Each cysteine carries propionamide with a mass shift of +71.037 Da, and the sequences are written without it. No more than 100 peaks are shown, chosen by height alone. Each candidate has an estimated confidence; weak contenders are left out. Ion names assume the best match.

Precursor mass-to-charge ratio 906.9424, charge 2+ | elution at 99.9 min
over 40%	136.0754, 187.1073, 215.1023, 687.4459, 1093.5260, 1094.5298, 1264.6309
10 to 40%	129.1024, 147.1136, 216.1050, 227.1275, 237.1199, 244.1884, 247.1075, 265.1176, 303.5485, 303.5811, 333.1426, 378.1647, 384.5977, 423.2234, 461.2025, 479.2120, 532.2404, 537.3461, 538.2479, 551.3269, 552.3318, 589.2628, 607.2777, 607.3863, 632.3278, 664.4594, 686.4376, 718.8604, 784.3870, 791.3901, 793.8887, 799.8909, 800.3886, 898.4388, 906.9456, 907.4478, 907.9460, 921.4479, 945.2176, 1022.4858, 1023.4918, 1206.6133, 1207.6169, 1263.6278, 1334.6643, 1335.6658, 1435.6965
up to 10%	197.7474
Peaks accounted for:
* 147.1136 = y1
* 423.2234 = y3
* 538.2479 = y4
* 784.3870 = y6
* 921.4479 = y7
* 1022.4858 = y8
* 1093.5260 = y9
* 1206.6133 = y10
* 1263.6278 = y11
* 632.3278 = y11++
* 1334.6643 = y12
* 1435.6965 = y13
* 799.8909 = y14++
* 215.1023 = b2
* 378.1647 = b3
* 479.2120 = b4
* 607.2777 = b6
* 791.3901 = b8
* 129.1024 = y1-H2O
* 461.2025 = b4-H2O
* 532.2404 = b5-H2O
* 589.2628 = b6-H2O
* 187.1073 = a2
* 898.4388 = p-NH3++
* 906.9456 = p++
* 247.1075 = int(YT-H2O)
* 265.1176 = int(YT)
* 136.0754 = imm(Y)
* 216.1050 = b2 iso1
* 800.3886 = y14++ iso1
* 907.4478 = p++ iso1
* 907.9460 = p++ iso2
* 1023.4918 = y8 iso1
* 1094.5298 = y9 iso1
* 1207.6169 = y10 iso1
* 1264.6309 = y11 iso1
* 1335.6658 = y12 iso1
Rank 1: DVYTAGIATHFVDFEK
Confidence in the match: 99%
Modifications: none
Calculated monoisotopic mass: 1811.8730 Da
Mass error: -1.5 ppm
Intensity explained: 75%
Bonds covered: 12 of 15
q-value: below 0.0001
Precursor neutral mass: 1811.870 Da
Residues the ladder does not order: D1-V2, F11-V12, F14-E15

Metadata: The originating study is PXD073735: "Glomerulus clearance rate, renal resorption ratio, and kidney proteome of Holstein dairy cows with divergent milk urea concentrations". Sampled organism(s): Bos taurus. Sample details: strain: German Holstein; material: kidney cortex and medulla; medium: total mixed ration, 15% crude protein. For digestion, trypsin was used. Instrument = Q Exactive HF.